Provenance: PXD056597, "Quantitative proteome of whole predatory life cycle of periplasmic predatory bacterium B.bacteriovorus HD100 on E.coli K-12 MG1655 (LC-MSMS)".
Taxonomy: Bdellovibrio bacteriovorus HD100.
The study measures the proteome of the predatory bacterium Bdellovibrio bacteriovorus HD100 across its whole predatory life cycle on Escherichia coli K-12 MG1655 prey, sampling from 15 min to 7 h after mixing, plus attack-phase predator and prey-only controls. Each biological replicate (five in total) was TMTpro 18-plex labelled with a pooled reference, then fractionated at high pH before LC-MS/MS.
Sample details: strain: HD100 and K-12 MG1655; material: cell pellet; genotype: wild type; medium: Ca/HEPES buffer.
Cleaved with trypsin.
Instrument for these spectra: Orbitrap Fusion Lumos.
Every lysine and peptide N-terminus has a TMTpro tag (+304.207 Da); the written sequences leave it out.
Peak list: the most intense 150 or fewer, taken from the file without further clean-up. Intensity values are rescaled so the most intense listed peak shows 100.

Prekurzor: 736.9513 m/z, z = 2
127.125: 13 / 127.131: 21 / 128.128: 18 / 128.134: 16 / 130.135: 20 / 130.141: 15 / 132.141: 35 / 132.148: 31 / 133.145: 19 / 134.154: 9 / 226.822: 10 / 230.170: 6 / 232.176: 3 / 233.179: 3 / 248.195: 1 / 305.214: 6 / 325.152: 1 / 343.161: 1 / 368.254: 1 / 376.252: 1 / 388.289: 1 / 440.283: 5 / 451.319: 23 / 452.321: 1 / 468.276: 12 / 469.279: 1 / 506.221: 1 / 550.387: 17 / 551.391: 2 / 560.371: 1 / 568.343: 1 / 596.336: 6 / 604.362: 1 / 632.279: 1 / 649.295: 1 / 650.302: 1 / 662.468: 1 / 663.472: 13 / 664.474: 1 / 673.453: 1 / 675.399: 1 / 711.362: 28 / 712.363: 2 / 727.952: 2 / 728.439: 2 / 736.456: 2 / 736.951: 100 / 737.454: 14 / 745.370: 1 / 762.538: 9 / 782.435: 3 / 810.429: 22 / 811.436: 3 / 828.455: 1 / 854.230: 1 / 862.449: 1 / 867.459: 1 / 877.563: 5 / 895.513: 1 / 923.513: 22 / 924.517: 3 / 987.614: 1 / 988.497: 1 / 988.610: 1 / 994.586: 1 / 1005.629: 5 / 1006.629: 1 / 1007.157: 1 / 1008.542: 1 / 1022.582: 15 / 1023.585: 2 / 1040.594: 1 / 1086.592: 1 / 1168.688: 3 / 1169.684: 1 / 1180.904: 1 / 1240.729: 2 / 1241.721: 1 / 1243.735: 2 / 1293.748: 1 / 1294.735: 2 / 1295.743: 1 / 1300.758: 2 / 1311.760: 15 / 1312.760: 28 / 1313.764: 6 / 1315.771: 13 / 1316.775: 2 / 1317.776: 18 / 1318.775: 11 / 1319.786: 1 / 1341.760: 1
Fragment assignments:
451.319,y1 +K
550.387,y2 +V
663.472,y3 +I
762.538,y4 +V
877.563,y5 +D
1005.629,y6 +Q
468.276,b1 +Y
596.336,b2 +Q
711.362,b3 +D
810.429,b4 +V
923.513,b5 +I
1022.582,b6 +V
987.614,y6-H2O
440.283,a1
568.343,a2
782.435,a4
895.513,a5
994.586,a6
727.952,precursor-H2O^2
728.439,precursor-NH3^2
736.951,precursor^2
343.161,int QDV
305.214,tag ion
127.125,tag reporter
127.131,tag reporter
128.128,tag reporter
128.134,tag reporter
130.135,tag reporter
130.141,tag reporter
132.141,tag reporter
132.148,tag reporter
133.145,tag reporter
134.154,tag reporter
452.321,y1 iso1
469.279,b1 iso1
551.391,y2 iso1
664.474,y3 iso1
712.363,b3 iso1
737.454,precursor^2 iso1
811.436,b4 iso1
924.517,b5 iso1
988.610,y6-H2O iso1
1006.629,y6 iso1
1023.585,b6 iso1
Match: YQDVIVK
Confidence: 99%
PTMs: only the fixed ones; Calculated monoisotopic mass: 1471.8896 Da; Backbone bonds with an ion: 6 of 6; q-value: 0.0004; Species: Bdellovibrio bacteriovorus; Precursor neutral mass: 1471.888 Da; Order not fixed by the main ion series: none